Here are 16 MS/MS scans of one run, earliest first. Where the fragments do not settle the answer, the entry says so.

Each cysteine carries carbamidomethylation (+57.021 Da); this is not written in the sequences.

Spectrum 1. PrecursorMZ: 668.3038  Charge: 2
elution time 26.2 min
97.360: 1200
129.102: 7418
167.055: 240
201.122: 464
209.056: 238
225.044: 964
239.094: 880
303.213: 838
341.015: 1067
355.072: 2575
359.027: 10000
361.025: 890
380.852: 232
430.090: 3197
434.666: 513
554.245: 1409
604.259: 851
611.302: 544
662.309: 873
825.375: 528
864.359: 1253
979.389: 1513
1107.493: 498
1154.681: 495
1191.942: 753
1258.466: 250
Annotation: 129.10 is y1-H2O | 201.12 is a2 | 303.21 is y2 | 554.25 is y9 2+ | 662.31 is y5 | 864.36 is y7 | 979.39 is y8 | 1107.49 is y9
Suggested sequence: DLKDSDDEDRK
Estimated confidence: 99%
Modifications: none
Elemental formula: C52H86N16O25
Matched intensity: 36%
Protein match: Transposase (PP_3114, Q877K0)
Protein's organism: Pseudomonas putida

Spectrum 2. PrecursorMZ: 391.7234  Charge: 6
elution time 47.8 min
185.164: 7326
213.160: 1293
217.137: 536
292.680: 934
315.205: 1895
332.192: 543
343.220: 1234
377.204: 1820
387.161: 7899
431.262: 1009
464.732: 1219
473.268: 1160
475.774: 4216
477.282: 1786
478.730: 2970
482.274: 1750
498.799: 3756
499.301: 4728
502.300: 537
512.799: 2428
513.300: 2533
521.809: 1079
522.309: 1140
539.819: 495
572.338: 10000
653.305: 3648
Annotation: 315.21 is int SVK | 387.16 is b3 | 475.77 is y9 2+ | 478.73 is b8 2+ | 482.27 is y4 | 539.82 is y10 2+
Suggested sequence: RDDVERGQVLVKPGSVKPHTK
Estimated confidence: 90%
Modifications: none
Elemental formula: C101H173N33O31
Matched intensity: 28%

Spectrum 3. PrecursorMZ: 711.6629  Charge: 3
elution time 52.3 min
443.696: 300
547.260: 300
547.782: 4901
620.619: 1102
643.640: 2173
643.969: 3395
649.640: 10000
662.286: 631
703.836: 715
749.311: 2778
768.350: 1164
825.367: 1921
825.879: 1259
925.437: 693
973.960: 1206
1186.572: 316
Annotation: 443.70 is y8 2+ | 547.26 is y5 | 649.64 is y18 3+ | 662.29 is y6 | 749.31 is y7 | 768.35 is y14 2+ | 825.37 is y15 2+ | 925.44 is y17 2+ | 973.96 is y18 2+
Suggested sequence: ADPTVNHVELNGHSDNSGNR
Estimated confidence: 90%
Modifications: none
Elemental formula: C85H133N31O34
Matched intensity: 58%
Protein match: Outer membrane protein, OmpA family (PP_1087, Q88NW6)
Protein's organism: Pseudomonas putida

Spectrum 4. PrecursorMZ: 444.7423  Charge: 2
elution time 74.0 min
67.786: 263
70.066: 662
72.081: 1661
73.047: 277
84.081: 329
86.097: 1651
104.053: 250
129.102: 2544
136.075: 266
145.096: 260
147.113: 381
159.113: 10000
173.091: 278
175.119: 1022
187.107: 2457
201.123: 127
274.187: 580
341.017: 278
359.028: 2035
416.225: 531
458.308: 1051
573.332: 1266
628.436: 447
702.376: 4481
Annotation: 72.08 is Imm-V | 86.10 is Imm-L/I | 159.11 is a2 | 175.12 is y1 | 187.11 is b2 | 274.19 is y2 | 458.31 is y4 | 573.33 is y5 | 702.38 is y6
Suggested sequence: SVEDAIVR
Estimated confidence: 99%
Modifications: none
Elemental formula: C37H65N11O14
Matched intensity: 73%
Protein match: Signal transduction protein (PP_5311, Q88C72)
Protein's organism: Pseudomonas putida

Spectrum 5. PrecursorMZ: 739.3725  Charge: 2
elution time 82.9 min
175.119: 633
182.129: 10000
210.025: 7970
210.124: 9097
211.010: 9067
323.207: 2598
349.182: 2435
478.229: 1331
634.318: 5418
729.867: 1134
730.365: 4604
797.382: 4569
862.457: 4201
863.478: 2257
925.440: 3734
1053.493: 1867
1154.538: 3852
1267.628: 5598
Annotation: 175.12 is y1 | 349.18 is y3 | 478.23 is y4 | 634.32 is y6 | 730.37 is precursor-H2O 2+ | 797.38 is y7 | 925.44 is y8 | 1053.49 is y9 | 1154.54 is y10 | 1267.63 is y11
Suggested sequence: [Gln->pyro-Glu]-QVLTQQYGVESSR
Estimated confidence: 90%
Modifications: cyclisation to pyroglutamate on the N-terminus
Elemental formula: C63H100N18O23
Matched intensity: 42%
Protein match: Outer membrane porin F (oprF, Q88L46)
Protein's organism: Pseudomonas putida

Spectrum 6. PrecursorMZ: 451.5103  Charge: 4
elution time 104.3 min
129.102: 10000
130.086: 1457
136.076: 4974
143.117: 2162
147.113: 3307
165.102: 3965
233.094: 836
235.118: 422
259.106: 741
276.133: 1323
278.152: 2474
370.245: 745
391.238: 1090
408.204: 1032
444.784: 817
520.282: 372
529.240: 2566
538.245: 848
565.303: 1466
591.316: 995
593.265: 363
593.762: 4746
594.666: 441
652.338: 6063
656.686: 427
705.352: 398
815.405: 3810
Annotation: 129.10 is y1-H2O | 130.09 is y1-NH3 | 136.08 is Imm-Y | 147.11 is y1 | 278.15 is y2 | 370.25 is b3 | 391.24 is y3 | 520.28 is y4 | 591.32 is y5 | 652.34 is y11-NH3 2+ | 705.35 is y6
Suggested sequence: IKQLKPYQVNAELMK
Estimated confidence: 99%
Modifications: none
Elemental formula: C82H139N21O22S
Matched intensity: 55%
Protein match: Ornithine carbamoyltransferase, catabolic (arcB, Q88P53)
Protein's organism: Pseudomonas putida

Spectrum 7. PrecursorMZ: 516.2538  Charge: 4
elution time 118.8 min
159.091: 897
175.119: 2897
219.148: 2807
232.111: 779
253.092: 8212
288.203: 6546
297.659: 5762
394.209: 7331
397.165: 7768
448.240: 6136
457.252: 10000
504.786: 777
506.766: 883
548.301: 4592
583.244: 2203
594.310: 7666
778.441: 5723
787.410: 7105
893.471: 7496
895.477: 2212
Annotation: 159.09 is Imm-W | 175.12 is y1 | 232.11 is a2 | 297.66 is y6 2+ | 397.17 is b3 | 448.24 is y9 2+ | 457.25 is y5 | 504.79 is y10 2+ | 548.30 is y11 2+ | 583.24 is b4 | 594.31 is y6 | 895.48 is y9
Suggested sequence: CVHWPEGTSLSTLHGGAPR
Estimated confidence: 90%
Modifications: only the fixed ones
Elemental formula: C89H136N28O27S
Matched intensity: 53%
Protein match: Tryptophan 2-monooxygenase (davB, Q88QV1)
Protein's organism: Pseudomonas putida

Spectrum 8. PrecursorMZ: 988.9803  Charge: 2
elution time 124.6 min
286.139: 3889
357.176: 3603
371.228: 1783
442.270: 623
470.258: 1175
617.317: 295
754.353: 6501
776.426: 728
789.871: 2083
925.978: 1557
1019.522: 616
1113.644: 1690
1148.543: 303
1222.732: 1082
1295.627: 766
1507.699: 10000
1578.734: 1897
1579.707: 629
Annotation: 286.14 is b3 | 357.18 is int GDIA | 470.26 is b5 | 754.35 is y13 2+ | 776.43 is y7 | 789.87 is y14 2+ | 1148.54 is y10 | 1295.63 is y11 | 1507.70 is y13 | 1578.73 is y14
Suggested sequence: LGDIAPDFEQDSSEGKIR
Estimated confidence: 90%
Modifications: none
Elemental formula: C84H133N23O32
Matched intensity: 79%
Protein match: Peroxidase (PP_0235, Q88R98)
Protein's organism: Pseudomonas putida

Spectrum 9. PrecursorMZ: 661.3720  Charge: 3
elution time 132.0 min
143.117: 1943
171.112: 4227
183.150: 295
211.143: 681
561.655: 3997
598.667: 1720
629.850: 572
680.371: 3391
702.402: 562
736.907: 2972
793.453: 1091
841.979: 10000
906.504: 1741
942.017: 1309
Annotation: 143.12 is a2 | 171.11 is b2 | 183.15 is int PL-CO | 211.14 is int PL | 561.66 is y15 3+ | 629.85 is y11 2+ | 680.37 is y12 2+ | 702.40 is y6 | 736.91 is y13 2+ | 793.45 is y14 2+ | 841.98 is y15 2+ | 906.50 is y16 2+ | 942.02 is y17 2+
Suggested sequence: VAEPLITLAKEDSVANRR
Estimated confidence: 90%
Modifications: none
Elemental formula: C85H148N26O28
Matched intensity: 95%
Protein match: Large ribosomal subunit protein bL17 (rplQ, Q88QL0)
Protein's organism: Pseudomonas putida

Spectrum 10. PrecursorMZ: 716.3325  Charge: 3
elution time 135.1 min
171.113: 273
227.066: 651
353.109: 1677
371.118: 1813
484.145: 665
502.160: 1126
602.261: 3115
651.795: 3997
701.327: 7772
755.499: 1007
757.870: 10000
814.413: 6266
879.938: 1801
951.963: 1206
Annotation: 227.07 is b2-H2O | 371.12 is b4-H2O | 502.16 is b5-H2O | 602.26 is y9 2+ | 651.80 is y10 2+ | 701.33 is y11 2+ | 757.87 is y12 2+ | 814.41 is y13 2+ | 879.94 is y14 2+ | 951.96 is y16 2+
Suggested sequence: EDGSMLLVVPEECRNNER
Estimated confidence: 90%
Modifications: only the fixed ones
Elemental formula: C86H143N27O33S2
Matched intensity: 91%
Protein match: N-succinylarginine dihydrolase (astB, Q88EI5)
Protein's organism: Pseudomonas putida

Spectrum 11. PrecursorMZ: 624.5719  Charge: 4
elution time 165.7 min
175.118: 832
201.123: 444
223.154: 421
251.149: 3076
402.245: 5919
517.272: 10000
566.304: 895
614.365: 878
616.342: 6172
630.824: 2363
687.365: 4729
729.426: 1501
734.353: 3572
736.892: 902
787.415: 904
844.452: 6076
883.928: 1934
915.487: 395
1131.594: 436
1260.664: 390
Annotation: 175.12 is y1 | 201.12 is int LS | 223.15 is a2 | 251.15 is b2 | 402.25 is y4 | 517.27 is y5 | 616.34 is y6 | 729.43 is y7 | 734.35 is b13 2+ | 844.45 is y8 | 883.93 is b16 2+ | 915.49 is y9
Suggested sequence: HLLSMKDNNQTANLADLVDAGVR
Estimated confidence: 90%
Modifications: none
Elemental formula: C104H175N33O36S
Matched intensity: 78%
Protein match: Peptidase (ydcP, Q88H64)
Protein's organism: Pseudomonas putida

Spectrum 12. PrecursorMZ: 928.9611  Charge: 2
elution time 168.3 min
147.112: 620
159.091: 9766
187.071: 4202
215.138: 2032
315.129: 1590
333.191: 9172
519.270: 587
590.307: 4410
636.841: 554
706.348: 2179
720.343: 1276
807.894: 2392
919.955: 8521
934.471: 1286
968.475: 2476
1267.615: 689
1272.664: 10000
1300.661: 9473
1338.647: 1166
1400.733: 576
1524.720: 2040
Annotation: 147.11 is y1 | 159.09 is Imm-W | 187.07 is int GE | 215.14 is a2 | 315.13 is int GEQ | 333.19 is y2 | 519.27 is y3 | 590.31 is y4 | 706.35 is y12-NH3 2+ | 807.89 is y14 2+ | 919.96 is precursor-H2O 2+ | 968.48 is b9 | 1267.62 is b12 | 1300.66 is y11 | 1338.65 is b13 | 1524.72 is b14
Suggested sequence: EIGEQPDKAALDAWWK
Estimated confidence: 90%
Modifications: none
Elemental formula: C85H125N21O26
Matched intensity: 82%
Protein match: Acetolactate synthase (ilvI, Q88DY8)
Protein's organism: Pseudomonas putida

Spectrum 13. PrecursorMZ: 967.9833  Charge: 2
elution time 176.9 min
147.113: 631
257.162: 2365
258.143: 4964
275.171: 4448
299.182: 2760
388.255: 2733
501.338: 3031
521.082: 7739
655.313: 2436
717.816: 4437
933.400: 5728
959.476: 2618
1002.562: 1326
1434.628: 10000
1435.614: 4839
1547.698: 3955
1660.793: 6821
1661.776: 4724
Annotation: 147.11 is y1 | 257.16 is y2-H2O | 258.14 is y2-NH3 | 275.17 is y2 | 299.18 is b3 | 388.26 is y3 | 501.34 is y4 | 655.31 is b7 | 717.82 is b13 2+ | 933.40 is b9 | 959.48 is precursor-NH3 2+ | 1002.56 is y8 | 1434.63 is b13 | 1547.70 is b14 | 1660.79 is b15
Suggested sequence: AARPGSDYDWSLDLLQK
Estimated confidence: 90%
Modifications: none
Elemental formula: C86H131N23O28
Matched intensity: 77%
Protein match: Lipoyl synthase (lipA, Q88DM5)
Protein's organism: Pseudomonas putida

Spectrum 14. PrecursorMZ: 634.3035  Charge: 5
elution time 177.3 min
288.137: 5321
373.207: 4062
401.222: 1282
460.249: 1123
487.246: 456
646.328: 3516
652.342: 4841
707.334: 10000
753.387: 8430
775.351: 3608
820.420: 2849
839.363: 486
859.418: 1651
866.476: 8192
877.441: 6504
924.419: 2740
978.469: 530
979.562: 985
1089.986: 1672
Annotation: 373.21 is y3 | 487.25 is y4 | 707.33 is y6 | 820.42 is y7 | 859.42 is y8-H2O | 877.44 is y8 | 924.42 is b17 2+
Suggested sequence: AVGDASDKDNKHAFPYMWGSIGIGYNPEK
Estimated confidence: 60%
Other possibilities: none of these (confidence 40%)

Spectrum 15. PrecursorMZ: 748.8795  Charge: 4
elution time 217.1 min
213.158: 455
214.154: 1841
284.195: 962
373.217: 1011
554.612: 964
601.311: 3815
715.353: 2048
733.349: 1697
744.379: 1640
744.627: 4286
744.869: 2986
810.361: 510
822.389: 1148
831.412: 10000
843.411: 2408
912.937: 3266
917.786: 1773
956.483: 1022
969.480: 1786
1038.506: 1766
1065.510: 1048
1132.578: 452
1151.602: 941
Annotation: 213.16 is int VL | 214.15 is a2 | 554.61 is y14 3+ | 733.35 is y12 2+ | 744.38 is precursor-H2O 4+ | 744.63 is precursor-NH3 4+ | 810.36 is b8-H2O | 822.39 is y6 | 831.41 is y14 2+ | 912.94 is y15 2+ | 917.79 is y24 3+ | 956.48 is b9 | 969.48 is y16 2+ | 1038.51 is b10-NH3 | 1065.51 is y8 | 1151.60 is b11-NH3
Suggested sequence: QLADEVGDKVLYPVSEAIDKTMWEQK
Estimated confidence: 90%
Modifications: none
Elemental formula: C133H210N32O44S
Matched intensity: 71%
Protein match: Citrate synthase (prpC, Q88KF5)
Protein's organism: Pseudomonas putida

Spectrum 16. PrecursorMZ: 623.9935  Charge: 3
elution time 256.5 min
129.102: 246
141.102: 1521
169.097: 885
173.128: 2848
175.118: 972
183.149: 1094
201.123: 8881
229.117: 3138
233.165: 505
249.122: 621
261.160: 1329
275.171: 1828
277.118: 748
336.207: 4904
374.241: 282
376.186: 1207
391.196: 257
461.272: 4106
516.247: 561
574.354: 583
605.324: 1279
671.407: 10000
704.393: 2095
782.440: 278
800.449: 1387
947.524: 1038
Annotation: 129.10 is y1-H2O | 201.12 is a2 | 229.12 is b2 | 233.17 is int LF-CO | 249.12 is int FE-CO | 261.16 is int LF | 275.17 is y3 | 277.12 is int FE | 336.21 is y7 2+ | 374.24 is y4 | 376.19 is b3 | 461.27 is y5 | 574.35 is y6 | 671.41 is y7 | 782.44 is y8-H2O | 800.45 is y8 | 947.52 is y9
Suggested sequence: DLFLESAFFEPISVAGK
Estimated confidence: 50%
Other possibilities: DIFLESAFFEPISVAGK (confidence 50%)

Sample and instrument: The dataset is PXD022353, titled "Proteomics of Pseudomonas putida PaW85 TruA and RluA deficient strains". The biological material was derived from Pseudomonas putida KT2440. Recorded for this sample: strain: PaW85 (KT2440 isogenic); material: whole cells; genotype: truA deletion; medium: M9 glucose + casamino acids; time: mid-log phase. Proteolysis was carried out with trypsin. What were the spectra measured on? LTQ Orbitrap XL.